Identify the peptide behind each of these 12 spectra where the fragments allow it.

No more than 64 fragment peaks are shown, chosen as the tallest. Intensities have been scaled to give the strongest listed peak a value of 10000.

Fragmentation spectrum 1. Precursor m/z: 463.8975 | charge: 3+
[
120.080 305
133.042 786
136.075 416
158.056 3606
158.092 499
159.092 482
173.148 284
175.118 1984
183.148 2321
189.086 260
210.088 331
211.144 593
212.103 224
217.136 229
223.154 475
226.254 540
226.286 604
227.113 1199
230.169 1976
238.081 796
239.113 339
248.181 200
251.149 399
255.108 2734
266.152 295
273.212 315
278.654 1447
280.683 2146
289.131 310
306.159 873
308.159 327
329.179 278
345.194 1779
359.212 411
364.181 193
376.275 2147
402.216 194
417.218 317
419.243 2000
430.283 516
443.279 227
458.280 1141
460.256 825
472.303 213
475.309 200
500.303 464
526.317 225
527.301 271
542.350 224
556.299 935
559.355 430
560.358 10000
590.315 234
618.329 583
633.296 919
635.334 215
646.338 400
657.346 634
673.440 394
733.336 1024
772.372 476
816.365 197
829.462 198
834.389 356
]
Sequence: [+229.1629]-DLC[+57.0215]N[+0.9840]THLMR
Assignment confidence: near certain, 99%
Ion assignments: {"y1": 175.118, "y2": 306.159, "y3": 419.243, "y4": 556.299, "y4++": 278.654, "y5": 657.346, "y5++": 329.179, "y6": 772.372, "b1": 345.194, "b2": 458.280, "b4": 733.336, "b5": 834.389, "y1-NH3": 158.092, "y2-NH3": 289.131, "y3-NH3": 402.216, "b5-H2O": 816.365, "a2": 430.283, "a3": 590.315, "immonium C(cam)": 133.042, "whole tag": 230.169}

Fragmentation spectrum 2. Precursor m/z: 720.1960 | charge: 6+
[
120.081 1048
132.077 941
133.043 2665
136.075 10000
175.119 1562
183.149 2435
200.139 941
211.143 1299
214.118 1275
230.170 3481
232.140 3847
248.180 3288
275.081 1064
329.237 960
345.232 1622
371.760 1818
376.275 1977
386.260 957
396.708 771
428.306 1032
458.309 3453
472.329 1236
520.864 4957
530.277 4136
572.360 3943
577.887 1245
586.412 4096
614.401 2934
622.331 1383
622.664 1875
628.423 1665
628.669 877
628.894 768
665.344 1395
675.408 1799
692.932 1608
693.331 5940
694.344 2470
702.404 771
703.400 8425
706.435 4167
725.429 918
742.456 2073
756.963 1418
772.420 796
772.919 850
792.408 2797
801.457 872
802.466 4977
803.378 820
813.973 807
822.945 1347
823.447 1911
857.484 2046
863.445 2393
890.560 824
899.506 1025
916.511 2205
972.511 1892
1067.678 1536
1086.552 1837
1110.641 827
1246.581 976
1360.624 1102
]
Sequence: [+229.1629]-N[+0.9840]GQYVAC[+57.0215]GSNC[+57.0215]GVVNIYNQDSC[+57.0215]LQETNPK[+229.1629]PIK[+229.1629]
Assignment confidence: very likely, 90%
Ion assignments: {"y1": 376.275, "y3": 586.412, "y5++": 520.864, "y6++": 577.887, "y8++": 692.932, "y9++": 756.963, "b3": 530.277, "b5": 792.408, "b6": 863.445, "y2-NH3": 472.329, "immonium C(cam)": 133.043, "immonium Y": 136.075, "whole tag": 230.170}

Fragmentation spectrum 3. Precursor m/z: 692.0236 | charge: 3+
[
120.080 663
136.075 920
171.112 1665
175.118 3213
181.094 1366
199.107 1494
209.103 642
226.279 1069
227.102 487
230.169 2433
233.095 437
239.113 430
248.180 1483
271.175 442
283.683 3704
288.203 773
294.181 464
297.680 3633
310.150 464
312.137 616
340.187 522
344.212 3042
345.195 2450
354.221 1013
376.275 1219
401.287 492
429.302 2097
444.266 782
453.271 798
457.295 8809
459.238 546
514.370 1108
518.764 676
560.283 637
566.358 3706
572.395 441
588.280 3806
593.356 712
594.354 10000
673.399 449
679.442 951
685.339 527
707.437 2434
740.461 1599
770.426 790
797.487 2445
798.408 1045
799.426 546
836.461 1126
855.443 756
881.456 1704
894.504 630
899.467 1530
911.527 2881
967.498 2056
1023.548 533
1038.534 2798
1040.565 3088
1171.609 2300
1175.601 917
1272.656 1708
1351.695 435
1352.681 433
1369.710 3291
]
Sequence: [+229.1629]-N[+0.9840]NEPLTHAMYNLASLR
Assignment confidence: toss-up, 55%
Alternatives: [+229.1629]-NN[+0.9840]EPLTHAMYNLASLR (toss-up, 40%)
Ion assignments under the best match: {"y1": 175.118, "y2": 288.203, "y6": 673.399, "y7": 836.461, "y8": 967.498, "y9": 1038.534, "y10": 1175.601, "b1": 345.195, "b2": 459.238, "b3": 588.280, "b4": 685.339, "b5": 798.408, "b6": 899.467, "b7++": 518.764, "y2-NH3": 271.175, "b6-H2O": 881.456, "a3": 560.283, "a5": 770.426, "internal THA": 310.150, "internal EPL": 340.187, "immonium Y": 136.075, "whole tag": 230.169}

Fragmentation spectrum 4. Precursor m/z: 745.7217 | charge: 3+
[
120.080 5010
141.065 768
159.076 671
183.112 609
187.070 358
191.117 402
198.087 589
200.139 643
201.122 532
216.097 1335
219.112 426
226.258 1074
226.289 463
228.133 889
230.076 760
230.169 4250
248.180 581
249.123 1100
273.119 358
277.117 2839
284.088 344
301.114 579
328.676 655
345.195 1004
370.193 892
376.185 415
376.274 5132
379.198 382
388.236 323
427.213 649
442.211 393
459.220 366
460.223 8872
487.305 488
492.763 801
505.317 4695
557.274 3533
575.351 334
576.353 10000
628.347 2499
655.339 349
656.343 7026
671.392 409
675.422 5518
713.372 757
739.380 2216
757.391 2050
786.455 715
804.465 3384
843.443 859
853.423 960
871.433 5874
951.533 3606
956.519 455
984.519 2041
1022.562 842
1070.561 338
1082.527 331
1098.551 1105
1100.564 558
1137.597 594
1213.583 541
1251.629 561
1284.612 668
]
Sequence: [+229.1629]-DDPVTNLNN[+0.9840]AFEVAEK[+229.1629]
Assignment confidence: near certain, 98%
Ion assignments: {"y1": 376.274, "y2": 505.317, "y3": 576.353, "y4": 675.422, "y5": 804.465, "y6": 951.533, "y7": 1022.562, "y8": 1137.597, "y9": 1251.629, "b1": 345.195, "b2": 460.223, "b3": 557.274, "b4": 656.343, "b5": 757.391, "b6": 871.433, "b7": 984.519, "b8": 1098.551, "b9": 1213.583, "b10": 1284.612, "y2-H2O": 487.305, "y5-H2O": 786.455, "b2-H2O": 442.211, "b5-H2O": 739.380, "b6-H2O": 853.423, "a4": 628.347, "a6": 843.443, "a7": 956.519, "a8": 1070.561, "internal N[+0.9840]A-CO": 159.076, "internal VT-H2O": 183.112, "internal N[+0.9840]A": 187.070, "internal AF-CO": 191.117, "internal TN-H2O": 198.087, "internal NL-CO": 200.139, "internal VT": 201.122, "internal TN": 216.097, "internal AF": 219.112, "internal NL": 228.133, "internal NN[+0.9840]": 230.076, "internal FE-CO": 249.123, "internal FE": 277.117, "internal NN[+0.9840]A": 301.114, "internal FEV": 376.185, "immonium F": 120.080, "whole tag": 230.169}

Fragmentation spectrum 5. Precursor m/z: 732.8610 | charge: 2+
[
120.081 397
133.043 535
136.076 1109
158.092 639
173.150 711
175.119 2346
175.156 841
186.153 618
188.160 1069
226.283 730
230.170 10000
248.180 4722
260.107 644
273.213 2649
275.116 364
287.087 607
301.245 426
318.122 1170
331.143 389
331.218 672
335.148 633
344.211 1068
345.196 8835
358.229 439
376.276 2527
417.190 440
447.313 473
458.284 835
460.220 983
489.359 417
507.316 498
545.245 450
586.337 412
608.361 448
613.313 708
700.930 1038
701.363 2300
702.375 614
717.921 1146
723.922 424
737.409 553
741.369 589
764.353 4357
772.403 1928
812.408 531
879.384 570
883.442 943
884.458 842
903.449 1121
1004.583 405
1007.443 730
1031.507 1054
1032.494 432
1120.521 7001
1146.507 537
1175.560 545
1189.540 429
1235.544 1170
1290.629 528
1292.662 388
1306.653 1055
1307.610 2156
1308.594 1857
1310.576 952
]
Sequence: [+229.1629]-N[+0.9840]LQDAMQVC[+57.0215]R
Assignment confidence: near certain, 99%
Ion assignments: {"y1": 175.119, "y2": 335.148, "y6": 764.353, "y7": 879.384, "y8": 1007.443, "y9": 1120.521, "b1": 345.196, "b2": 458.284, "b3": 586.337, "b4": 701.363, "b5": 772.403, "b6": 903.449, "b7": 1031.507, "y1-NH3": 158.092, "y2-NH3": 318.122, "y3-NH3": 417.190, "y4-NH3": 545.245, "internal MQ": 260.107, "internal AMQ": 331.143, "immonium C(cam)": 133.043, "whole tag": 230.170}

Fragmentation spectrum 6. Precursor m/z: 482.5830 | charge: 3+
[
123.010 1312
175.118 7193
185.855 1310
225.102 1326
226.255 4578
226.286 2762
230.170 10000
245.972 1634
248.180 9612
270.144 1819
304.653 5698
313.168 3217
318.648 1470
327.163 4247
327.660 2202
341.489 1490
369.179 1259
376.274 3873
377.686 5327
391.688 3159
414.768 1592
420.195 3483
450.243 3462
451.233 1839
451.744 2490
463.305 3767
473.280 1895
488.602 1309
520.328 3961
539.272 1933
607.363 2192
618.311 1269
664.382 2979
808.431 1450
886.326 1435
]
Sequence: [+229.1629]-H[+57.0215]DNEGSGSK[+229.1629]
Assignment confidence: likely, 75%
Ion assignments: {"y1": 376.274, "y2": 463.305, "y3": 520.328, "y4": 607.363, "y5": 664.382, "b2": 539.272, "b2++": 270.144, "b3++": 327.163, "b4++": 391.688, "b5++": 420.195, "b3-NH3++": 318.648, "whole tag": 230.170}

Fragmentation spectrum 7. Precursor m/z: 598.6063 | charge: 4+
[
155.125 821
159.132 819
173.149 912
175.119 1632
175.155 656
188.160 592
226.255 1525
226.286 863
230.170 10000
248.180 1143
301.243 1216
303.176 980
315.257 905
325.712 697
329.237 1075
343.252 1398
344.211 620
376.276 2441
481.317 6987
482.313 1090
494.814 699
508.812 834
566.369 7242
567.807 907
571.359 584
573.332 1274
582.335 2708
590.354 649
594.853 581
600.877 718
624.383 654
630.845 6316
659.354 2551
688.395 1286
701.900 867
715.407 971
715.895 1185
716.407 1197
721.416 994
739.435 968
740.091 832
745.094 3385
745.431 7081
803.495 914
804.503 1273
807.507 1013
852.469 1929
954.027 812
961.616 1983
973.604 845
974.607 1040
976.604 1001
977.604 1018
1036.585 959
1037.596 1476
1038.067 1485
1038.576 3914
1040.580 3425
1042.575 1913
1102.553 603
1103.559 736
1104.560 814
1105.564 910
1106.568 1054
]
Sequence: [+229.1629]-VNSK[+229.1629]EEN[+0.9840]GIPMK[+229.1629]K[+229.1629]
Assignment confidence: near certain, 99%
Ion assignments: {"y1": 376.276, "y4": 961.616, "y4++": 481.317, "y6++": 566.369, "y8++": 688.395, "b1": 329.237, "b5++": 508.812, "b6++": 573.332, "b7++": 630.845, "b8++": 659.354, "b9++": 715.895, "a1": 301.243, "whole tag": 230.170}

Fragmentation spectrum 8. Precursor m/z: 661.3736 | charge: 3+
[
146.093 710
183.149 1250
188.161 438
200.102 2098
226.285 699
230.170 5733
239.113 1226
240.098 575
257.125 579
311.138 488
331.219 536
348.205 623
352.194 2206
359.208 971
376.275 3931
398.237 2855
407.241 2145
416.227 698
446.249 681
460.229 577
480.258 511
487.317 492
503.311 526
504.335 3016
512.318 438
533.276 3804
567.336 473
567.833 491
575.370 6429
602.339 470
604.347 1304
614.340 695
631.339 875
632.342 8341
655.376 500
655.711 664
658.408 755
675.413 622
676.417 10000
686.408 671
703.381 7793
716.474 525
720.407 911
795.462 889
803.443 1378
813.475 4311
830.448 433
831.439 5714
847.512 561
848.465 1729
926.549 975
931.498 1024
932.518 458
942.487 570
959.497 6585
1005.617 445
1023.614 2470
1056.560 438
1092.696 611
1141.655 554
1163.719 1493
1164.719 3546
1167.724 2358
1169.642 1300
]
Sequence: [+229.1629]-ESSVAQQPLHTAQK[+229.1629]
Assignment confidence: near certain, 99%
Ion assignments: {"y1": 376.275, "y2": 504.335, "y3": 575.370, "y4": 676.417, "y5": 813.475, "y5++": 407.241, "y7": 1023.614, "b1": 359.208, "b2": 446.249, "b3": 533.276, "b4": 632.342, "b5": 703.381, "b6": 831.439, "b7": 959.497, "b8": 1056.560, "b9": 1169.642, "y4-H2O": 658.408, "y5-H2O": 795.462, "y5-H2O++": 398.237, "y7-H2O++": 503.311, "y8-H2O++": 567.336, "y8-NH3++": 567.833, "y13-H2O++": 803.443, "b4-H2O": 614.340, "a1": 331.219, "a4": 604.347, "a7": 931.498, "precursor-H2O+++": 655.376, "internal AQ": 200.102, "internal HT": 239.113, "internal QQ": 257.125, "internal PLH": 348.205, "internal LHT": 352.194, "whole tag": 230.170, "precursor-H2O+++ M+1": 655.711}

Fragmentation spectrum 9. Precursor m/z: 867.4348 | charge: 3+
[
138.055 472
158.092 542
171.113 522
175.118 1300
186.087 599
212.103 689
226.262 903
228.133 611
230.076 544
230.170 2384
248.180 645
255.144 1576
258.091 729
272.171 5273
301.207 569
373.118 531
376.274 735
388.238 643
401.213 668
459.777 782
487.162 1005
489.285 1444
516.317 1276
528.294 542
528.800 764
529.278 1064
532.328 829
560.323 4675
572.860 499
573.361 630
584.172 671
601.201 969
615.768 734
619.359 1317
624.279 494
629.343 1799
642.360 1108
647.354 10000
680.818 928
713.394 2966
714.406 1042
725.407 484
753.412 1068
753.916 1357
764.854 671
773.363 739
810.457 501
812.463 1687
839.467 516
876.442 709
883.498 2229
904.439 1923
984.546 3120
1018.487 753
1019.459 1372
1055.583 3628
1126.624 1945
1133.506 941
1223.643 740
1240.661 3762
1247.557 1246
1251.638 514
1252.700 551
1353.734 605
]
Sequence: [+229.1629]-ASTASPC[+57.0215]N[+0.9840]NNINAATAVALQEPR
Assignment confidence: likely, 80%
Alternatives: [+229.1629]-ASTASPC[+57.0215]NN[+0.9840]NINAATAVALQEPR (long shot, 15%)
Ion assignments under the best match: {"y1": 175.118, "y2": 272.171, "y3": 401.213, "y5": 642.360, "y6": 713.394, "y7": 812.463, "y8": 883.498, "y9": 984.546, "y10": 1055.583, "y10++": 528.294, "y11": 1126.624, "y12": 1240.661, "y13": 1353.734, "b1": 301.207, "b2": 388.238, "b3": 489.285, "b4": 560.323, "b5": 647.354, "b7": 904.439, "b8": 1019.459, "b9": 1133.506, "b10": 1247.557, "y1-NH3": 158.092, "y2-NH3": 255.144, "y12-NH3": 1223.643, "b5-H2O": 629.343, "a4": 532.328, "a5": 619.359, "a7": 876.442, "internal AV": 171.113, "internal NA": 186.087, "internal NI": 228.133, "internal N[+0.9840]N": 230.076, "internal PC[+57.0215]": 258.091, "internal PC[+57.0215]N[+0.9840]": 373.118, "internal PC[+57.0215]N[+0.9840]N": 487.162, "internal PC[+57.0215]N[+0.9840]NN": 601.201, "whole tag": 230.170}

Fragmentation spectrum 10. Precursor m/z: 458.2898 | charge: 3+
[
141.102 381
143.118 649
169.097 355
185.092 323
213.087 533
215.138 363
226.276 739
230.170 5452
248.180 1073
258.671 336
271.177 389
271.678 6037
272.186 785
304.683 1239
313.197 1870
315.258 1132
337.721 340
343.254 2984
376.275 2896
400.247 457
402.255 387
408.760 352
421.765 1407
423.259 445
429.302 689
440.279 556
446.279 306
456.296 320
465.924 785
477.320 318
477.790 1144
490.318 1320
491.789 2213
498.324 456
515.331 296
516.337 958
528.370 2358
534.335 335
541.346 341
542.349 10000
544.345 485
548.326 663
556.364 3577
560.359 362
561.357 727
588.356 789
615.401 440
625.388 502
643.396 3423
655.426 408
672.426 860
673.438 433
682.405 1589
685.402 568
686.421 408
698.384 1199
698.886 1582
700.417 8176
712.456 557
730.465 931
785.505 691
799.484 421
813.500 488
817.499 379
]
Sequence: [+229.1629]-INVSGLT[-18.0106]TK[+229.1629]
Assignment confidence: likely, 75%
Alternatives: [+229.1629]-INVSGLTT[-18.0106]K[+229.1629] (long shot, 15%)
Ion assignments under the best match: {"y1": 376.275, "y2": 477.320, "y3": 560.359, "y4": 673.438, "y5": 730.465, "y6": 817.499, "b1": 343.254, "b3": 556.364, "b4": 643.396, "b5": 700.417, "b6": 813.500, "y3-H2O": 542.349, "y3-H2O++": 271.678, "y4-H2O": 655.426, "y5-H2O": 712.456, "y6-H2O": 799.484, "y6-H2O++": 400.247, "b4-H2O": 625.388, "b5-H2O": 682.405, "a1": 315.258, "a2": 429.302, "a3": 528.370, "a4": 615.401, "a5": 672.426, "a6": 785.505, "internal T[-18.0106]T": 185.092, "whole tag": 230.170}

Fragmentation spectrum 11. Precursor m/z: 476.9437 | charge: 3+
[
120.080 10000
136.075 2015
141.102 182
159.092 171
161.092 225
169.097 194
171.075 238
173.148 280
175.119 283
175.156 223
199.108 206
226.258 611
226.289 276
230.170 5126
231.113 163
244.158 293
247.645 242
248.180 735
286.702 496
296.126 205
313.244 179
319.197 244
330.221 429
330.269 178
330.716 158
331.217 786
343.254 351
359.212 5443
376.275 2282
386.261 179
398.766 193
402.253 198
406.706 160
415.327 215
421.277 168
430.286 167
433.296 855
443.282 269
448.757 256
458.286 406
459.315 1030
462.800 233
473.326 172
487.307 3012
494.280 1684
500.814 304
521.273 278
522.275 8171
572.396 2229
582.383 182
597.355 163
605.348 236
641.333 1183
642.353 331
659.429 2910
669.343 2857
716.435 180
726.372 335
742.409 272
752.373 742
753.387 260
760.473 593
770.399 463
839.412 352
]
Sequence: [+229.1629]-EYFTSLT[-18.0106]K[+229.1629]
Assignment confidence: very likely, 90%
Ion assignments: {"y1": 376.275, "y2": 459.315, "y3": 572.396, "y3++": 286.702, "y4": 659.429, "y4++": 330.221, "y5": 760.473, "b1": 359.212, "b2": 522.275, "b3": 669.343, "b4": 770.399, "b4-H2O": 752.373, "b5-H2O": 839.412, "a1": 331.217, "a2": 494.280, "immonium F": 120.080, "immonium Y": 136.075, "whole tag": 230.170}

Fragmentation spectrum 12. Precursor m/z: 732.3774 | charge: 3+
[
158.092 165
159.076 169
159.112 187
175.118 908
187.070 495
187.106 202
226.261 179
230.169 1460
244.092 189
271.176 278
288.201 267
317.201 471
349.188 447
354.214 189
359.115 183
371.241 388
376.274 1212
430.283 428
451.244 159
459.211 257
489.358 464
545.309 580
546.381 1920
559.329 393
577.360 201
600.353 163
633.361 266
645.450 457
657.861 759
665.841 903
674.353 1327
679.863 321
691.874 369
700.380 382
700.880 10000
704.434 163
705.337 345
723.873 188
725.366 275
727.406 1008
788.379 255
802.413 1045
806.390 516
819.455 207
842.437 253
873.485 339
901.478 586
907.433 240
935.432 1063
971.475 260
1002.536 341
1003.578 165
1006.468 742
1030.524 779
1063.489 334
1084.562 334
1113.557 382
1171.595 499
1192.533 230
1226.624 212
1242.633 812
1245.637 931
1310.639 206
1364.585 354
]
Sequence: [+229.1629]-TVDC[+57.0215]TEAGEGDVSVGIK[+229.1629]
Assignment confidence: near certain, 99%
Ion assignments: {"y1": 376.274, "y2": 489.358, "y3": 546.381, "y4": 645.450, "b2": 430.283, "b3": 545.309, "b4": 705.337, "b5": 806.390, "b6": 935.432, "b7": 1006.468, "b8": 1063.489, "b9": 1192.533, "b11": 1364.585, "b5-H2O": 788.379, "a6": 907.433, "internal GEG": 244.092, "whole tag": 230.169}

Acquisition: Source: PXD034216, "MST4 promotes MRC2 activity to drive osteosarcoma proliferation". The biological material was derived from Homo sapiens. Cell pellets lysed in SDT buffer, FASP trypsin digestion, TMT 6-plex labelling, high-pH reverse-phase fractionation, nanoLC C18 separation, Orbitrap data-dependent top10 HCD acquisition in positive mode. Sample conditions: strain: SaOS-2; material: osteosarcoma cells; tmt mix: MST4 overexpression and empty vector control, three replicates each. Peptides were produced with trypsin as the protease. Instrument = Orbitrap Fusion; fragmentation = HCD.